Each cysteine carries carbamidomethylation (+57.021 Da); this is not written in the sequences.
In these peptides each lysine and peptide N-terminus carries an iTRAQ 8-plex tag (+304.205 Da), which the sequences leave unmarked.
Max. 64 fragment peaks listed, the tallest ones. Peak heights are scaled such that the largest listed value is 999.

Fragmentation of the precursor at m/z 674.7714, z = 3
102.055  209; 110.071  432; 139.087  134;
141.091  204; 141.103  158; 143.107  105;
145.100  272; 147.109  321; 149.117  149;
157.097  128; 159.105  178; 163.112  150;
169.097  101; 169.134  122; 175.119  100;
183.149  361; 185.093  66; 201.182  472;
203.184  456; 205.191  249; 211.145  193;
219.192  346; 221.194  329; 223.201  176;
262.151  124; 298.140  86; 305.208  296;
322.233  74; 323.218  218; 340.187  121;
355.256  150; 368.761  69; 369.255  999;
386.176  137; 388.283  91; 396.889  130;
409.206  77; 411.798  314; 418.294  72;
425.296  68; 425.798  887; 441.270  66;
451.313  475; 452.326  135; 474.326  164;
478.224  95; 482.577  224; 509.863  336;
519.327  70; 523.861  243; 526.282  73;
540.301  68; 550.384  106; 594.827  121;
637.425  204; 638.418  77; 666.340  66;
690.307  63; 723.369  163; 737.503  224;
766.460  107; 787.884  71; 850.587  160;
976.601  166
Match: KLPVPLESVK
Est. probability: 0.99
Mods: only the fixed ones | Calculated mass: 2021.3017 Da | Bond coverage: 8 of 9 | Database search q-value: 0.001 | Residues the ladder does not order: P5-L6
Assigned peaks:
m/z 102.055: imm(E)
m/z 340.187: internal-PLE
m/z 369.255: b1 2+
m/z 425.798: b2 2+
m/z 451.313: y1
m/z 474.326: b3 2+
m/z 523.861: b4 2+
m/z 526.282: internal-PLESV
m/z 550.384: y2
m/z 637.425: y3
m/z 737.503: b1
m/z 766.460: y4
m/z 850.587: b2
m/z 976.601: y6

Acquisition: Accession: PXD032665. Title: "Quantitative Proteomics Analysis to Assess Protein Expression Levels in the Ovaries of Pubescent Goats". This sample is of Capra hircus origin. Experimental condition: strain: Anhui white goat; material: ovary; itraq mix: prepubertal and pubertal ovaries. Protease: trypsin. The mass spectrometer used for acquisition was Q Exactive HF.